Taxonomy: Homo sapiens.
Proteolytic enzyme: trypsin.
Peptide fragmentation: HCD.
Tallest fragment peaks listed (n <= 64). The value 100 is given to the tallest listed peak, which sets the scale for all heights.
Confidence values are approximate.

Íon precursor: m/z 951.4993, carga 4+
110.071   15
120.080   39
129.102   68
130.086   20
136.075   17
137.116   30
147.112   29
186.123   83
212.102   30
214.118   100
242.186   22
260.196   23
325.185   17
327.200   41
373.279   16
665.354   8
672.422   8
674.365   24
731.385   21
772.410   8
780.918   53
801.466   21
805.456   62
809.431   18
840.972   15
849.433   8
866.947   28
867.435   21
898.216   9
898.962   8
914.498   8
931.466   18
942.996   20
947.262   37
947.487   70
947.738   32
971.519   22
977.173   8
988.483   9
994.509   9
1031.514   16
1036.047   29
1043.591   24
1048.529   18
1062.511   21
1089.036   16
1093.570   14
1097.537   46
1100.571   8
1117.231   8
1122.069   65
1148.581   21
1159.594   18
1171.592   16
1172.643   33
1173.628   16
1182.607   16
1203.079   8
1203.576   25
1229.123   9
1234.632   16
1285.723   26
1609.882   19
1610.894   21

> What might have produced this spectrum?
NVIKEKYGKDATNVGDEGGFAPNILENKEGLELLK, probability 99%

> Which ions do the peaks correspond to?
120.080	immonium F
129.102	y_1-H2O+
130.086	y_1-NH3+
136.075	immonium Y
147.112	y_1+
186.123	a_2+
212.102	internal-PN
214.118	b_2+
242.186	y_2-H2O+
260.196	y_2+
325.185	internal-PNI
327.200	b_3+
373.279	y_3+
665.354	b_12-H2O++
672.422	y_6+
674.365	b_12++
731.385	b_13++
772.410	b_14-NH3++
780.918	b_14++
801.466	y_7+
805.456	y_14++
809.431	b_15++
840.972	y_15++
866.947	b_16++
898.216	y_33++++
914.498	y_16++
931.466	b_17++
971.519	y_18++
988.483	b_19++
1036.047	y_19++
1043.591	y_9+
1089.036	b_21-NH3++
1093.570	y_20++
1097.537	b_21++
1122.069	y_21++
1159.594	y_32+++
1171.592	y_22++
1172.643	y_10+
1203.079	b_23++
1285.723	y_11+
1609.882	y_14+
1610.894	y_14+ isotope